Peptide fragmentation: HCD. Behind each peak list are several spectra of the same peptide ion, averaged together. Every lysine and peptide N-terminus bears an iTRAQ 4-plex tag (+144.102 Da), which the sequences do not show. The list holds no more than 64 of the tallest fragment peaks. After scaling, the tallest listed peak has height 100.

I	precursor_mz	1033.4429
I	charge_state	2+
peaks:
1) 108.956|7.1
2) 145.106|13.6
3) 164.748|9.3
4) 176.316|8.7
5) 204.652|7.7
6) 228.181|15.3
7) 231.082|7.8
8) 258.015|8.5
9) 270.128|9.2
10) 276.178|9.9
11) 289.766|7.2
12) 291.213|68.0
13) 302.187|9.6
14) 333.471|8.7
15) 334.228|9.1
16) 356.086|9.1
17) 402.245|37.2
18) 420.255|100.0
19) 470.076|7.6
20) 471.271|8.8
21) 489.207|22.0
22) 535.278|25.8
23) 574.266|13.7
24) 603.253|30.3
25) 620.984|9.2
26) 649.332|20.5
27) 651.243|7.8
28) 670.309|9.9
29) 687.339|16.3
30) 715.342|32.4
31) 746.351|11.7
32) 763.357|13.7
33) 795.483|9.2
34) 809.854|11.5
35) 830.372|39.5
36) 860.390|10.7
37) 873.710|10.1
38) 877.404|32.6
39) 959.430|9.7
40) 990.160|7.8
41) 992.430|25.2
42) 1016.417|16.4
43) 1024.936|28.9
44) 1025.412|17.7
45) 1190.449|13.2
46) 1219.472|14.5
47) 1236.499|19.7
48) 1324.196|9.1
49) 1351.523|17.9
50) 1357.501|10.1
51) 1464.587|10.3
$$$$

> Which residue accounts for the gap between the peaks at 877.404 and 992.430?
The distance between the peaks is 115.026, which fits the residue mass of aspartate (D), 115.027.

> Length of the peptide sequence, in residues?
The peptide has 16 residues.

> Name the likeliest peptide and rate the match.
{"GGDNNIDEDDNNNDEK": "99%"}

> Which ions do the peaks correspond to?
145.106 → intact tag
291.213 → y1
402.245 → y2-H2O
420.255 → y2
535.278 → y3
649.332 → y4
687.339 → a6
715.342 → b6
746.351 → y5-NH3
763.357 → y5
830.372 → b7
860.390 → y6-NH3
877.404 → y6
992.430 → y7
1024.936 → prec-NH3++
1219.472 → y9-NH3
1236.499 → y9
1351.523 → y10
1464.587 → y11

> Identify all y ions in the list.
y1, y2, y3, y4, y5, y6, y7, y9, y10 and y11.

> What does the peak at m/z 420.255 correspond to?
What appears at m/z 420.255 is y2, namely the last 2 residues (EK), charge 1+.